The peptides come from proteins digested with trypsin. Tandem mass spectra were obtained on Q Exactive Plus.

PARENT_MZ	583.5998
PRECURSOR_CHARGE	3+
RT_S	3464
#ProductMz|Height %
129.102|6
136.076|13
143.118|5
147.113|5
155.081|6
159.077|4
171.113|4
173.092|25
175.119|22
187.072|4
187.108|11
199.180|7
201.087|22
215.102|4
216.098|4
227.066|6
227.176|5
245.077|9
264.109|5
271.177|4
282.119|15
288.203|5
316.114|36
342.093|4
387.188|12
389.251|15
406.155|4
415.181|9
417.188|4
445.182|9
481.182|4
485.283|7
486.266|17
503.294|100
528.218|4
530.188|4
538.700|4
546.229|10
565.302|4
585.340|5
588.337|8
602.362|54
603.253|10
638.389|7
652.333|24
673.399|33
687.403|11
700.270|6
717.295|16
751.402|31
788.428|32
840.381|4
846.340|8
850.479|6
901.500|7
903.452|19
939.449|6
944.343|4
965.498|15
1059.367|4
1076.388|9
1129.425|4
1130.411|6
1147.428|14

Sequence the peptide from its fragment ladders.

Precursor m/z 583.5998, charge 3+, neutral mass 1747.778 Da.

The y ions, taken from the C-terminus, build up from water plus a proton (19.018):
y1 175.119: +156.101 = R
y2 288.203: +113.084 = L/I
y3 389.251: +101.048 = T
y4 503.294: +114.043 = N
y5 602.362: +99.068 = V
y6 673.399: +71.037 = A
y7 788.428: +115.029 = D
y8 903.452: +115.024 = D
Last y -> MH+ (whole peptide): 845.33 = an unresolved gap

Stepping through the b ions from the N-terminus, beginning from a proton (1.007):
b? 282.119: +281.112 = an unresolved gap
b? 445.182: +163.063 = Y
b? 546.229: +101.047 = T
b? 603.253: +57.024 = G
b? 717.295: +114.042 = N
b? 846.340: +129.045 = E
b? 1076.388: +230.048 = tentatively D + D
b? 1147.428: +71.040 = A

Reading, N- to C-terminus: <gap 281.112>YTGNEDDAVNTLR (unresolved stretches are given as masses). Read L as L or I.

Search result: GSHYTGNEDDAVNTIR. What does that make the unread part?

Gap 281.112 -> GSH (281.112)
Its calculated mass is 1747.776 Da, and the precursor gives 1747.778.

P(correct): 0.99
Fragment matches: 136.076 = immonium Y, 143.118 = internal AV-CO, 159.077 = internal TG, 171.113 = internal AV, 175.119 = y1, 187.072 = internal DA, 216.098 = internal NT, 227.066 = internal ED-H2O, 245.077 = internal ED, 264.109 = b3-H2O, 271.177 = y2-NH3, 282.119 = b3, 288.203 = y2, 389.251 = y3, 417.188 = a4, 445.182 = b4, 481.182 = b9²⁺, 485.283 = y4-H2O, 486.266 = y4-NH3, 503.294 = y4, 528.218 = b5-H2O, 530.188 = b10-NH3²⁺, 538.700 = b10²⁺, 546.229 = b5, 585.340 = y5-NH3, 602.362 = y5, 603.253 = b6, 673.399 = y6, 700.270 = b7-NH3, 717.295 = b7, 788.428 = y7, 846.340 = b8, 903.452 = y8, 944.343 = b9-NH3, 1059.367 = b10-NH3, 1076.388 = b10, 1129.425 = b11-H2O, 1130.411 = b11-NH3, 1147.428 = b11